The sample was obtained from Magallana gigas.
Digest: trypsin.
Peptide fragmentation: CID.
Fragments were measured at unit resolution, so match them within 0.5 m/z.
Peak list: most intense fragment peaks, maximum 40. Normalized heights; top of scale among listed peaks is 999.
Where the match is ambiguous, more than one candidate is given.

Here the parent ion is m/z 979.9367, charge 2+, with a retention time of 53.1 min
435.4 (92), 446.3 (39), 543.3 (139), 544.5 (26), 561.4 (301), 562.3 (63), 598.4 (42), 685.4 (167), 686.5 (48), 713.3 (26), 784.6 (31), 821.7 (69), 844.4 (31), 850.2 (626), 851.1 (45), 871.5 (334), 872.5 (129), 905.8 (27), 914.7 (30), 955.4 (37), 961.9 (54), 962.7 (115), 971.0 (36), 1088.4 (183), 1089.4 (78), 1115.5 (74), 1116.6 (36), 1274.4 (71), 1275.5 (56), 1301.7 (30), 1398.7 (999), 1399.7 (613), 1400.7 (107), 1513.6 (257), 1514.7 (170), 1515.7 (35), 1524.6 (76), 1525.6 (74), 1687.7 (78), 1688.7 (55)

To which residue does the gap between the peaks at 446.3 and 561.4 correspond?
The gap comes to 115.1. The residue that fits is aspartate (D), residue mass 115.0.

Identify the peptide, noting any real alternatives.
MEGKDPWEDSVSYYPR
Confidence: 99%
Not ruled out: none found

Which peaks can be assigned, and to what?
{"y3": 435.4, "b4": 446.3, "b5-H2O": 543.3, "b5-H2O M+1": 544.5, "b5": 561.4, "b5 M+1": 562.3, "y4": 598.4, "y5": 685.4, "y5 M+1": 686.5, "b7": 844.4, "y14^2+": 850.2, "y7": 871.5, "y7 M+1": 872.5, "b8-H2O": 955.4, "precursor-H2O^2+": 971.0, "b9": 1088.4, "b9 M+1": 1089.4, "y9": 1115.5, "y9 M+1": 1116.6, "b11": 1274.4, "b11 M+1": 1275.5, "y10": 1301.7, "y11": 1398.7, "y11 M+1": 1399.7, "y12": 1513.6, "y12 M+1": 1514.7, "b13": 1524.6, "b13 M+1": 1525.6, "b14": 1687.7, "b14 M+1": 1688.7}

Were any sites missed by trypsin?
Missed cleavages: 1; C-terminal to K4.

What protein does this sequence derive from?
Cytochrome c oxidase subunit 5B, mitochondrial (CGI_10019936, K1PZT2), residues 78 to 93.

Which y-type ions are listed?
y3, y4, y5, y7, y9, y10, y11, y12 and y14.

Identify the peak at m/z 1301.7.
The m/z 1301.7 peak is y10, meaning the last 10 residues (WEDSVSYYPR), charge 1+.